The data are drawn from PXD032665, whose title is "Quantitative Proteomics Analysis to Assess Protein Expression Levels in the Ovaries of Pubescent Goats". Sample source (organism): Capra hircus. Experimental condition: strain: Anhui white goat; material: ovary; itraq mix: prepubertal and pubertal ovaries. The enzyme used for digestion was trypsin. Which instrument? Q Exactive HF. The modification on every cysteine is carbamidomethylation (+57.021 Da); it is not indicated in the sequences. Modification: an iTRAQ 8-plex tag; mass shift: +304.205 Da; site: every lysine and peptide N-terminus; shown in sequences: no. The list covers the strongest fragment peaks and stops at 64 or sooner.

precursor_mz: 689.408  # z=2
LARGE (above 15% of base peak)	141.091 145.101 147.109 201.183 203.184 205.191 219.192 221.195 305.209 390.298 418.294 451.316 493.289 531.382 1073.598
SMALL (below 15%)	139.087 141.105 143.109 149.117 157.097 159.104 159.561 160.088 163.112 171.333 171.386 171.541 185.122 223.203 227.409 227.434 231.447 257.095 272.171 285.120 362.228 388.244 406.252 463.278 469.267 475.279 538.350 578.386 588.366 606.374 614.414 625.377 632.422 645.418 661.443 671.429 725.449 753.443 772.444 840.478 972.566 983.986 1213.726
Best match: TSLFSSK
Confidence in the match: secure
PTMs: only the fixed ones; Formula: C48[13C]14H104N14[15N]2O18; Explained intensity: 21%; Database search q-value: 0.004
Peak labels:
451.316	y1+
538.350	y2+
625.377	y3+
772.444	y4+
972.566	y6+
493.289	b2+
606.374	b3+
753.443	b4+
840.478	b5+
475.279	b2-H2O+
588.366	b3-H2O+
578.386	a3+
725.449	a4+
305.209	cleaved tag